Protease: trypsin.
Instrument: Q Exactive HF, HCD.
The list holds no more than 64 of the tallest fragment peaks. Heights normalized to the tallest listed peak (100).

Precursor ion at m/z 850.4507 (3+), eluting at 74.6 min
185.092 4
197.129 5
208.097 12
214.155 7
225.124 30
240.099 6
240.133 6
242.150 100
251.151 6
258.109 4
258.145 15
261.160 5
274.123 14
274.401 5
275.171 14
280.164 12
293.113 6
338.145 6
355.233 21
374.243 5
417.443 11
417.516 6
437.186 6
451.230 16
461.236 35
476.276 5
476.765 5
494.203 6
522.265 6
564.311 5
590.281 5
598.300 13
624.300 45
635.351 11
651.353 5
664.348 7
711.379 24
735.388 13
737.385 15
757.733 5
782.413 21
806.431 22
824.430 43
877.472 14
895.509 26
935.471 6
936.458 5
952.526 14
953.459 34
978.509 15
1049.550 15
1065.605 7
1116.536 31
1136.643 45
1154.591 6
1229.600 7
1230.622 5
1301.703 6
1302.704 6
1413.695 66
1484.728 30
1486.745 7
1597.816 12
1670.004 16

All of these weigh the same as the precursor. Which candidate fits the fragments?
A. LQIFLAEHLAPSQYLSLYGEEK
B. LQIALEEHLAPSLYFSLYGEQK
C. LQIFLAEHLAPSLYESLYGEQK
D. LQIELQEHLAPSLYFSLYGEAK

Choice C (LQIFLAEHLAPSLYESLYGEQK). Number of matched b and y ions: 12 for A, 9 for B, 18 for C and 3 for D.

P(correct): 0.99
Fragment annotation: y2 (275.171), y4 (461.236), y5 (624.300), y6 (737.385), y7 (824.430), y8 (953.459), y9 (1116.536), y10 (1229.600), y12 (1413.695), y13 (1484.728), y14 (1597.816), y20++ (1154.591), b2 (242.150), b3 (355.233), b8 (952.526), b8++ (476.765), b9 (1065.605), b10 (1136.643), y2-NH3 (258.145), b2-NH3 (225.124), b12-H2O (1302.704), a2 (214.155), PS internal (185.092), EQ-H2O internal (240.099), HL internal (251.151), EQ internal (258.109), IF internal (261.160), YE internal (293.113), AEH internal (338.145), IFL internal (374.243), LAEH internal (451.230), PSLYE internal (590.281)